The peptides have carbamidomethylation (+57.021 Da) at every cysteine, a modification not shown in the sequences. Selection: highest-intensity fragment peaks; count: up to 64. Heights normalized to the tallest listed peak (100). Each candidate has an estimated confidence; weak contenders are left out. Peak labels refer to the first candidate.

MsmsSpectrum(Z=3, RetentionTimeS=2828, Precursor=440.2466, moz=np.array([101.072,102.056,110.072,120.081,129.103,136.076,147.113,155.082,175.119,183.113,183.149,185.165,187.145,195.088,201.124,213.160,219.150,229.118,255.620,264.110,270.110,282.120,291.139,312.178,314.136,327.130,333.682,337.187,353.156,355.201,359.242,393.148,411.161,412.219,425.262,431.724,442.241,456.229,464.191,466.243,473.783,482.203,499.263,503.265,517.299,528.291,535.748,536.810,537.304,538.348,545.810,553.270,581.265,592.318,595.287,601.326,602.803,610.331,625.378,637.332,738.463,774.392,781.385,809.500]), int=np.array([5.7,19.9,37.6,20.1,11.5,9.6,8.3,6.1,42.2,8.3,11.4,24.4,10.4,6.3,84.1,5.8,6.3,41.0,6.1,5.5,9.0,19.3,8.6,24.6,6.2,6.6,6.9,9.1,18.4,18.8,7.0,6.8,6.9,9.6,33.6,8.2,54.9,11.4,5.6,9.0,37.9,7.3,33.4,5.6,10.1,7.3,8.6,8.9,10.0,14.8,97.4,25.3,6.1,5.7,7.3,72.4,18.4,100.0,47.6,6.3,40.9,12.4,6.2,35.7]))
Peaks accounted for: 175.119 is y1 +R, 312.178 is y2 +H, 425.262 is y3 +L, 538.348 is y4 +I, 625.378 is y5 +S, 738.463 is y6 +L, 809.500 is y7 +A, 473.783 is y8++ +H, 517.299 is y9++ +S, 545.810 is y10++ +G, 610.331 is y11++ +E, 229.118 is b2 +VE, 255.620 is b5++ +GSH, 581.265 is b6 +A, 291.139 is b6++, 781.385 is b8 +LS, 536.810 is y10-H2O++, 601.326 is y11-H2O++, 201.124 is a2, 553.270 is a6, 264.110 is int(GSH-H2O), 282.120 is int(GSH), 353.156 is int(GSHA), 411.161 is int(EGSH), 102.056 is Imm-E, 110.072 is Imm-H
Assignment: VEGSHALSILHR
Match probability: 0.99
Mods: none | Precursor mass error: +2.0 ppm | Matched intensity: 67% | Protein's organism: Pristionchus pacificus | Observed mass: 1317.718 Da | Residues the ladder does not order: none

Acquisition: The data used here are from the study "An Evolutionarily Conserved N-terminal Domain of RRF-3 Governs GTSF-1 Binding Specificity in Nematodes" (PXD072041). Species listed for the study: Caenorhabditis briggsae and Pristionchus pacificus. The sample: material: whole animals (gravid adults); genotype: wild type; treatment: IgG control (rabbit IgG); time: adult; extract: immunoprecipitation. Cleaved with trypsin. Spectra were recorded on Q Exactive Plus using HCD fragmentation.